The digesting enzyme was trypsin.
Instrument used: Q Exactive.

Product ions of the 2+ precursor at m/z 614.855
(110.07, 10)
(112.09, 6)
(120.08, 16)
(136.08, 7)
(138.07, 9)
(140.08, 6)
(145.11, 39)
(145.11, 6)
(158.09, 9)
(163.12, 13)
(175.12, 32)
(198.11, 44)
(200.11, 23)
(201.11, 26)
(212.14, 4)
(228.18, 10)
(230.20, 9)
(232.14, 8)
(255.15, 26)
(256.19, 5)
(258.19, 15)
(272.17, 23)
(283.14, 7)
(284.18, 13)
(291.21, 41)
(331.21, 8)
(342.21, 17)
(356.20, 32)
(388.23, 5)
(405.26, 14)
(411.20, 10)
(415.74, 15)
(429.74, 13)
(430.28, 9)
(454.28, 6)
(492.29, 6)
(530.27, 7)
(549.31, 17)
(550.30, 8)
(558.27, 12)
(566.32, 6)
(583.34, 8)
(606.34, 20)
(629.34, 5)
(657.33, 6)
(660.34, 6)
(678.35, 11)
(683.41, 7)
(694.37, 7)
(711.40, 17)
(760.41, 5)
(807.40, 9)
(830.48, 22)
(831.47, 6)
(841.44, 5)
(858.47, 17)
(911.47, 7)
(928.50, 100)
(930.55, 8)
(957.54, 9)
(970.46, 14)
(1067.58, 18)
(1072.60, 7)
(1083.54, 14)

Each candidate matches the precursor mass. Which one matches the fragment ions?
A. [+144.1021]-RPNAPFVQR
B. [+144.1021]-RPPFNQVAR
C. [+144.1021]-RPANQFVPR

[+144.1021]-RPANQFVPR (C).

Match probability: 99%
Ions assigned: 175.12 = y1, 272.17 = y2, 760.41 = y6, 928.50 = y8, 583.34 = b4, 711.40 = b5, 356.20 = b5(2+), 858.47 = b6, 429.74 = b6(2+), 957.54 = b7, 158.09 = y1-17, 255.15 = y2-17, 629.34 = y5-17, 911.47 = y8-17, 566.32 = b4-17, 694.37 = b5-17, 841.44 = b6-17, 683.41 = a5, 830.48 = a6, 606.34 = precursor-17(2+), 283.14 = internal-PAN, 411.20 = internal-PANQ, 558.27 = internal-PANQF, 657.33 = internal-PANQFV, 112.09 = imm R-17, 120.08 = imm F, 145.11 = intact tag